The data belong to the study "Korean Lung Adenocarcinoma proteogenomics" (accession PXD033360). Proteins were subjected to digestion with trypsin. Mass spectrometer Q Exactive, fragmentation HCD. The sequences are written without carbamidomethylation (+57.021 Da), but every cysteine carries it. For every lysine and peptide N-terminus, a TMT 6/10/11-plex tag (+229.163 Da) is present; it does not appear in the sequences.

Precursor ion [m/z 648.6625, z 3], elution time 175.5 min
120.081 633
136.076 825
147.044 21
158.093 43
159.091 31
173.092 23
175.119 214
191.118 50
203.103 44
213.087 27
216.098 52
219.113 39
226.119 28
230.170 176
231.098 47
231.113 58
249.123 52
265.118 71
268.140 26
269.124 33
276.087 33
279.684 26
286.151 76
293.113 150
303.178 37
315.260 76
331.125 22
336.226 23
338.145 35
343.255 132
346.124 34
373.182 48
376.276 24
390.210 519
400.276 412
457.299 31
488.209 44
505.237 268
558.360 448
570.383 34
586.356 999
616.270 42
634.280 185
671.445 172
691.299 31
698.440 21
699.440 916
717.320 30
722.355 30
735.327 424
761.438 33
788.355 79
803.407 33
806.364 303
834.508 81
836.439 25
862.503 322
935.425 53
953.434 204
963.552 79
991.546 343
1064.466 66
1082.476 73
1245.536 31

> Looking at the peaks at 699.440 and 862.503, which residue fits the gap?
Gap of 163.063 observed, consistent with residue mass 163.063 for tyrosine (Y).

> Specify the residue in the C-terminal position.
Arginine, i.e. R.

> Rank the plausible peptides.
LGWIYEFATEDSQR (very strong)

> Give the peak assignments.
175.119 (y1), 303.178 (y2), 390.210 (y3), 505.237 (y4), 634.280 (y5), 735.327 (y6), 806.364 (y7), 953.434 (y8), 1082.476 (y9), 1245.536 (y10), 343.255 (b1), 400.276 (b2), 586.356 (b3), 699.440 (b4), 862.503 (b5), 991.546 (b6), 158.093 (y1-17), 286.151 (y2-17), 373.182 (y3-17), 488.209 (y4-17), 616.270 (y5-18), 717.320 (y6-18), 788.355 (y7-18), 935.425 (y8-18), 1064.466 (y9-18), 315.260 (a1), 558.360 (a3), 671.445 (a4), 834.508 (a5), 963.552 (a6), 173.092 (AT internal), 191.118 (FA-28 internal), 203.103 (TE-28 internal), 213.087 (TE-18 internal), 216.098 (SQ internal), 219.113 (FA internal), 231.098 (TE internal), 265.118 (YE-28 internal), 293.113 (YE internal), 331.125 (DSQ internal), 346.124 (TED internal), 120.081 (imm. F), 136.076 (imm. Y), 159.091 (imm. W), 230.170 (tag ion)